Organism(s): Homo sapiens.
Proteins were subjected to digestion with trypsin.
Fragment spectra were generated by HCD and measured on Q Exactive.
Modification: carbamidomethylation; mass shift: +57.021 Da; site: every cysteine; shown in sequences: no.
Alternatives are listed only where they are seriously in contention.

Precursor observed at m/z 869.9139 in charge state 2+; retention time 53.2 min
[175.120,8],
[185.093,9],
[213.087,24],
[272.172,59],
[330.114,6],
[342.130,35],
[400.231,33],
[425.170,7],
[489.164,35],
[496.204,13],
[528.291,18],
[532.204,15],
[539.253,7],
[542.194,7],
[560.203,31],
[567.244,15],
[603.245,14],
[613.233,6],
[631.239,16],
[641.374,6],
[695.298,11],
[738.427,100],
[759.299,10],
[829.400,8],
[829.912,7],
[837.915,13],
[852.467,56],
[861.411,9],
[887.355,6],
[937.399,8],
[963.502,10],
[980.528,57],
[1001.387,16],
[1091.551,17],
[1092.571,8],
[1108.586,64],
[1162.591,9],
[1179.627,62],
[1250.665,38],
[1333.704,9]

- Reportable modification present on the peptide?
  Yes. What should be reported: oxidation on M4.

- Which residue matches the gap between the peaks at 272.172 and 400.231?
  The spacing of 128.059 matches glutamine (Q), whose residue mass is 128.059.

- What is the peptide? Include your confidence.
  - PDEM(+15.99)AAQQNPLQQPR [0.99]

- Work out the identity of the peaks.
  175.120  y1+
185.093  a2+
213.087  b2+
272.172  y2+
342.130  b3+
400.231  y3+
425.170  b4-CH4SO+
489.164  b4+
496.204  b5-CH4SO+
528.291  y4+
532.204  a5+
542.194  b5-H2O+
560.203  b5+
567.244  b6-CH4SO+
603.245  a6+
613.233  b6-H2O+
631.239  b6+
641.374  y5+
695.298  b7-CH4SO+
738.427  y6+
759.299  b7+
837.915  prec-CH4SO++
852.467  y7+
887.355  b8+
937.399  b9-CH4SO+
963.502  y8-NH3+
980.528  y8+
1091.551  y9-NH3+
1108.586  y9+
1162.591  y10-NH3+
1179.627  y10+
1250.665  y11+
1333.704  y12-CH4SO+

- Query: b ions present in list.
  b2, b3, b4, b5, b6, b7 and b8.